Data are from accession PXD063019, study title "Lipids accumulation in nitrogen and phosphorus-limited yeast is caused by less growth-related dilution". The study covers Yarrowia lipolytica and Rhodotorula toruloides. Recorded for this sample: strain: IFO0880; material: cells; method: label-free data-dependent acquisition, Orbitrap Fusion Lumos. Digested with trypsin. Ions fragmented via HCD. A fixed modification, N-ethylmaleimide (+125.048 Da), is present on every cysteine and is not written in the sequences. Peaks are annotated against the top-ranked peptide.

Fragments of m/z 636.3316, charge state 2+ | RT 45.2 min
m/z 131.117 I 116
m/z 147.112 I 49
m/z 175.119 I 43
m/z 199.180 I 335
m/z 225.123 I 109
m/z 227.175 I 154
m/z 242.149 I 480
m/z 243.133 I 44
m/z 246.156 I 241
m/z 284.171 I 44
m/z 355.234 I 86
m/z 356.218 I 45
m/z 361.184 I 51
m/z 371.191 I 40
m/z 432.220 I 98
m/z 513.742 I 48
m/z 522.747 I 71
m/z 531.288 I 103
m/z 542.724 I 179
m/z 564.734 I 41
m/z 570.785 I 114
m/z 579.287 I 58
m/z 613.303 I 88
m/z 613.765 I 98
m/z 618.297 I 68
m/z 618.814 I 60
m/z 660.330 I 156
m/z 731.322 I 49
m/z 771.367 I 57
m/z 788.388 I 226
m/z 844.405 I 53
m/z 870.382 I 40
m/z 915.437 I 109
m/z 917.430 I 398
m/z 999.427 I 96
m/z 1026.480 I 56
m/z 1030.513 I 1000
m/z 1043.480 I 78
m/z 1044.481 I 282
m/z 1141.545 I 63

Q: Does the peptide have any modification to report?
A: No reportable modification.

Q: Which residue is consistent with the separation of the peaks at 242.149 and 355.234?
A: A gap of 113.085 fits leucine or isoleucine (L/I), residue mass 113.084.

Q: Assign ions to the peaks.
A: [(175.119, "y1"), (246.156, "y2"), (361.184, "y3"), (432.220, "y4"), (531.288, "y5"), (660.330, "y6"), (788.388, "y7"), (917.430, "y8"), (1030.513, "y9"), (242.149, "b2"), (355.234, "b3"), (771.367, "y7-17"), (1141.545, "y10-17"), (570.785, "y10-18(2+)"), (225.123, "b2-17"), (243.133, "internal-LE"), (371.191, "internal-QLE")]

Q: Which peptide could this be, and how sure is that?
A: IQLEQEVADAR (prob. 99%)

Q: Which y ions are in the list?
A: y1, y2, y3, y4, y5, y6, y7, y8 and y9.

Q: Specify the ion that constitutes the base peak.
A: m/z 1030.513, ion y9, the last 9 residues (LEQEVADAR), charge 1+.